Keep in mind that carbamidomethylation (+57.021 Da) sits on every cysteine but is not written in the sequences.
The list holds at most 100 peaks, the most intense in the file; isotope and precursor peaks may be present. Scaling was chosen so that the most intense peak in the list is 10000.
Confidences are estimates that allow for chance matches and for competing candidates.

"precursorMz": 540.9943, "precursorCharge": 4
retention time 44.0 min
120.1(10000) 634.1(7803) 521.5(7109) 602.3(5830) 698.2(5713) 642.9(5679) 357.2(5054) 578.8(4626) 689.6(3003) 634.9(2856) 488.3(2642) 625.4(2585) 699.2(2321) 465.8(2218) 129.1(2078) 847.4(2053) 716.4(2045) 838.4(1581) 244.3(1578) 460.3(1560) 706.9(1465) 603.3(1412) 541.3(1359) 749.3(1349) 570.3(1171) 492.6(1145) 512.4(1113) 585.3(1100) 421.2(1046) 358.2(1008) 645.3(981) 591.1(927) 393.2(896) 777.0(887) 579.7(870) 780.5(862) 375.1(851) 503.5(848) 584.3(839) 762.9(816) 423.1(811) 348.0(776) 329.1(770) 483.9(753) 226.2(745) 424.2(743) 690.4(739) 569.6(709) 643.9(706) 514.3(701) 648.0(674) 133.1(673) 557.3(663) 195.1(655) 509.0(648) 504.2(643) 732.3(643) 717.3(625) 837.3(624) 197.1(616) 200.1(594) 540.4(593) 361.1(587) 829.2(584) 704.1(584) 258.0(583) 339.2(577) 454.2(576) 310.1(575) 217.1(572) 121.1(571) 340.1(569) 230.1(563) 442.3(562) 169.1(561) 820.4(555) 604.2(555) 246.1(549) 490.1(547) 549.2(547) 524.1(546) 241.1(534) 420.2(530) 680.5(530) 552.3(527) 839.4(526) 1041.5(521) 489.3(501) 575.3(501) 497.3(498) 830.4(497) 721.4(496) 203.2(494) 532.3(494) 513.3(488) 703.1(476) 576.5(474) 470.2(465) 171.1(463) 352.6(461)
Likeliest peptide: CPVMNFQQDGHMAMRNPK (near certain)
Calculated mass: 2159.9485 Da; Cleavages seen: 13 of 17; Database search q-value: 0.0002; Order taken from the database: C1-V3, G10-H11, P17-K18
Peak labels:
* 244.3 = y2
* 358.2 = y3
* 514.3 = y4
* 645.3 = y5
* 716.4 = y6
* 847.4 = y7
* 1041.5 = y9
* 521.5 = y9++
* 578.8 = y10++
* 642.9 = y11++
* 706.9 = y12++
* 780.5 = y13++
* 357.2 = b3
* 488.3 = b4
* 602.3 = b5
* 749.3 = b6
* 129.1 = y1-H2O
* 226.2 = y2-H2O
* 497.3 = y4-NH3
* 470.2 = b4-H2O
* 584.3 = b5-H2O
* 585.3 = b5-NH3
* 732.3 = b6-NH3
* 133.1 = a1
* 230.1 = a2
* 460.3 = a4
* 120.1 = Imm-F
* 489.3 = b4 isotope
* 603.3 = b5 isotope
* 717.3 = y6 isotope

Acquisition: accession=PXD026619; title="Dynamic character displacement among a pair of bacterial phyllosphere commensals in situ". The study's record names Rhizobium sp. Leaf68 and Sphingomonas sp. Leaf257. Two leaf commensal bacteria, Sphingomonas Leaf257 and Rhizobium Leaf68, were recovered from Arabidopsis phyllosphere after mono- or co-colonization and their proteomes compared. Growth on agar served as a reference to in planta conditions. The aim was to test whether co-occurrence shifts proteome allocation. The proteins underwent trypsin digestion. Recorded with HCD fragmentation (instrument: Orbitrap Fusion). Fragment m/z values are accurate only to about 0.5.